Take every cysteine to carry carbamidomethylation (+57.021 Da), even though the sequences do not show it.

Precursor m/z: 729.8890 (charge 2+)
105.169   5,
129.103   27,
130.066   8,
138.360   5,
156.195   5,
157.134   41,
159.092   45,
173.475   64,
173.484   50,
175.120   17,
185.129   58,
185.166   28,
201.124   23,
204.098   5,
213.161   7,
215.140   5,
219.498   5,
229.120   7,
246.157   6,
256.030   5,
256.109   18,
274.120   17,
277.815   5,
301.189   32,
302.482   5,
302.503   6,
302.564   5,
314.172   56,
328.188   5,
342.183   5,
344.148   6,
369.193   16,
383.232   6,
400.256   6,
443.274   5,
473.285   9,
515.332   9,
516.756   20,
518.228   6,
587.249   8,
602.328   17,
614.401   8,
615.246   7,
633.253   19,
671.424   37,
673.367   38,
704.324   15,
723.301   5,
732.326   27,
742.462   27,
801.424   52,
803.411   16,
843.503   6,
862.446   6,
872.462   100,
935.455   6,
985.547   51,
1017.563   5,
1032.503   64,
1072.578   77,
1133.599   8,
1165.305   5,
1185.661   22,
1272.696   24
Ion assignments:
y1 +R 175.120
y2 +A 246.157
y4 +QV 473.285
y5 +E 602.328
y6 +A 673.367
y7 +Q 801.424
y8 +A 872.462
y9 +L 985.547
y10 +S 1072.578
y11 +L 1185.661
y12 +S 1272.696
b2 +WS 274.120
b2-H2O 256.109
b3-H2O 369.193
imm(W) 159.092
Interpretation: WSLSLAQAEQVAR
Match confidence: confident, 99%
Modifications: none | Calculated monoisotopic mass: 1457.7627 Da | Mass error: +0.5 ppm | Backbone bonds with an ion: 11 of 12 | Order not shown by the fragments: Q10-V11
Probable co-eluting peptide: ALELPGFTDDVPGK [z=2] - b2 185.129, y3 301.189, b3 314.172, y4 400.256, y9 935.455, y10 1032.503

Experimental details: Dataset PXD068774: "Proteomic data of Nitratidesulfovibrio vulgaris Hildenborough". Organism(s): Nitratidesulfovibrio vulgaris str. Hildenborough. Proteins were digested with trypsin. Instrument = Orbitrap Fusion; fragmentation = HCD.